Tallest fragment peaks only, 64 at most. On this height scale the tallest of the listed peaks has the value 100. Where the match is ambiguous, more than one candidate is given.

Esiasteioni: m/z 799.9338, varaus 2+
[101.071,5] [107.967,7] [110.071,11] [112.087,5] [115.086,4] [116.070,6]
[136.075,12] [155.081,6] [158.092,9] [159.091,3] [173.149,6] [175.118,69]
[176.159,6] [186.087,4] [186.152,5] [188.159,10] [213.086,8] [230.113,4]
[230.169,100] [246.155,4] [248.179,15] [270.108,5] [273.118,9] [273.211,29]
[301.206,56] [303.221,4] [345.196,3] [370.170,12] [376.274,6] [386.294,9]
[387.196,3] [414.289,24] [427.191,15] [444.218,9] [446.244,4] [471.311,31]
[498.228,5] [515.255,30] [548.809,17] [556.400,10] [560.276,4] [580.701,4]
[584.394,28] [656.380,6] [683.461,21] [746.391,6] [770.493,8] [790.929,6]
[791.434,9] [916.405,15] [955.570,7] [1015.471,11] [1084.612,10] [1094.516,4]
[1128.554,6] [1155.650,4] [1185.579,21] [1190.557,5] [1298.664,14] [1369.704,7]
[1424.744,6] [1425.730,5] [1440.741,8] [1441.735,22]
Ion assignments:
ion	m/z
immonium Q	101.071
immonium R-NH3	112.087
int. GP	155.081
y1-NH3	158.092
y1	175.118
int. GQ	186.087
int. PD	213.086
intact tag	230.169
int. GPD	270.108
y2-NH3	273.118
a1	273.211
b1	301.206
y3-NH3	370.170
a2	386.294
y3	387.196
b2	414.289
y4-NH3	427.191
y4	444.218
b3	471.311
y5-NH3	498.228
y5	515.255
a4	556.400
b4	584.394
b5	683.461
b6	770.493
p-H2O 2+	790.929
p-H2O 2+ M+1	791.434
y9	916.405
b8	955.570
y10	1015.471
b9	1084.612
y11	1128.554
b10	1155.650
y12	1185.579
y13	1298.664
b13	1424.744
Candidates:
#1 [+229.1629]-ALGLVSGQEAGPDR, probability 99%
Monoisotopic mass: 1597.8627 Da | Precursor mass error: -6.0 ppm | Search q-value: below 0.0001 | Precursor neutral mass: 1597.853 Da

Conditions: Origin (species): Mus musculus. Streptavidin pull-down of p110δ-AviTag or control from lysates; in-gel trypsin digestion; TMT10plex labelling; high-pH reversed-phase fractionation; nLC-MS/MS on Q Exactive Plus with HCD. Enzyme: trypsin. The measurements used Q Exactive Plus as the mass spectrometer and HCD for fragmentation.